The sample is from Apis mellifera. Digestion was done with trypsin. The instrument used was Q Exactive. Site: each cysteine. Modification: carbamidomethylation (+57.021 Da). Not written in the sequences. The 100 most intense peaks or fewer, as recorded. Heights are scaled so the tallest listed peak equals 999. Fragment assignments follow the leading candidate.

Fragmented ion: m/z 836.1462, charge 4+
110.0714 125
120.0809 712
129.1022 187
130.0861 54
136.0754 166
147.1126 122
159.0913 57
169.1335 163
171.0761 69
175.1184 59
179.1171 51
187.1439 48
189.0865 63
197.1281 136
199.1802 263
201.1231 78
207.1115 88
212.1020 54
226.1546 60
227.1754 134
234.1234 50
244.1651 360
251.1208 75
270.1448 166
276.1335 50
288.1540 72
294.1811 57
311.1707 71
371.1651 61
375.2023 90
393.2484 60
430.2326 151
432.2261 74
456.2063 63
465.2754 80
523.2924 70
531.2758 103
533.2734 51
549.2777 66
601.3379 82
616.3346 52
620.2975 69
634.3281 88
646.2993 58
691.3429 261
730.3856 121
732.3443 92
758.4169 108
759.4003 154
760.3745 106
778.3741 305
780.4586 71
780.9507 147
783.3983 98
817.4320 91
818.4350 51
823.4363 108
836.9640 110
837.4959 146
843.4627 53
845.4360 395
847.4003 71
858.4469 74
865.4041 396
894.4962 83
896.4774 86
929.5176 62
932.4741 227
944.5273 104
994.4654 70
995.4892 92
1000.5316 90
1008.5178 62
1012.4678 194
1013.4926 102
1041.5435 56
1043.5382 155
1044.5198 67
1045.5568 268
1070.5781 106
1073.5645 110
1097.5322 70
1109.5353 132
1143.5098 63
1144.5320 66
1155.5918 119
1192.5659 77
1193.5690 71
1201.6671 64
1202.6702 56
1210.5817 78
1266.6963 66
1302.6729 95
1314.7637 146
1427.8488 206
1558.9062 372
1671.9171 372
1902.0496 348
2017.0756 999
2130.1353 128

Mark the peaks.
y1 = 147.1126 | y2 = 244.1651 | y3 = 375.2023 | y4 = 432.2261 | y5 = 533.2734 | y6 = 634.3281 | y7 = 691.3429 | y8 = 778.3741 | y9 = 865.4041 | y10 = 1012.4678 | y11 = 1143.5098 | y19 2+ = 995.4892 | y21 2+ = 1109.5353 | b2 = 189.0865 | b3 = 288.1540 | b6 = 620.2975 | y1-H2O = 129.1022 | y1-NH3 = 130.0861 | y2-H2O = 226.1546 | y9-H2O = 847.4003 | y10-H2O = 994.4654 | b2-H2O = 171.0761 | b3-H2O = 270.1448 | b5-NH3 = 456.2063 | immonium H = 110.0714 | immonium F = 120.0809

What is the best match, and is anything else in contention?
* STVANFQCTDIDDPLHTGLIMFSSGTTGMPK 0.99

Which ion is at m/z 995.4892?
At m/z 995.4892: y19 2+, corresponding to the last 19 residues (DPLHTGLIMFSSGTTGMPK), charge 2+.

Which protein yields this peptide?
Luciferin 4-monooxygenase isoform X1 (726362, A0A7M7FZS7), residues 184 to 214; number of other genes with the same peptide: 1.

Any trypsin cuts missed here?
No.